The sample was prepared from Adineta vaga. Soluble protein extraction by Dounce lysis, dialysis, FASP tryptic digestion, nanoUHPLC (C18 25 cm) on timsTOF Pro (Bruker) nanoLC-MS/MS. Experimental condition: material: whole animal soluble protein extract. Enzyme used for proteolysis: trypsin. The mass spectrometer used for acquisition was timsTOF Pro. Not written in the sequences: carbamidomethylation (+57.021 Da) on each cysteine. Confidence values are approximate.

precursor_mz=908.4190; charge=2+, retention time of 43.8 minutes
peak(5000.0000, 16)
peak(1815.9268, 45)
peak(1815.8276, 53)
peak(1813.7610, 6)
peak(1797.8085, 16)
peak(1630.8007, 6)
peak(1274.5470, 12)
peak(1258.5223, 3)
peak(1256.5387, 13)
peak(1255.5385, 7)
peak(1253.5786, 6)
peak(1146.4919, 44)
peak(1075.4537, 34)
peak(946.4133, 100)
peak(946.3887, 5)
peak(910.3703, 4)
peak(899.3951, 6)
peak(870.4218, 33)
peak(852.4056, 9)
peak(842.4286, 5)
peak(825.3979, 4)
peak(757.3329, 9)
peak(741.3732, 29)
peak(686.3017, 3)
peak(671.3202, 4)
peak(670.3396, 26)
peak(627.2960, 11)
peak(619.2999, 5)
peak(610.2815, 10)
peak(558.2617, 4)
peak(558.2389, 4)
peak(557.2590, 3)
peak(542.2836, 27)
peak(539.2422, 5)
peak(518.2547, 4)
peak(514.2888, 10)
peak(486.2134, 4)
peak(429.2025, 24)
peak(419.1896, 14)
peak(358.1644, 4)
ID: AIEDLQAEPDDTVDER
Reliability: very high
Chemical formula: C74H118N20O33
Monoisotopic mass: 1814.8170 Da
Precursor error: +3.5 ppm
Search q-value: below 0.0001
Precursor neutral mass: 1814.823 Da
Residues whose order the peaks leave open: A1-D4, P9-D11, D14-R16
Peak assignments:
419.1896  y3
429.2025  b4
514.2888  a5
518.2547  y4
542.2836  b5
619.2999  y5
670.3396  b6
741.3732  b7
842.4286  a8
852.4056  b8-H2O
870.4218  b8
946.4133  y8
1075.4537  y9
1146.4919  y10
1256.5387  y11-H2O
1274.5470  y11
1815.8276  parent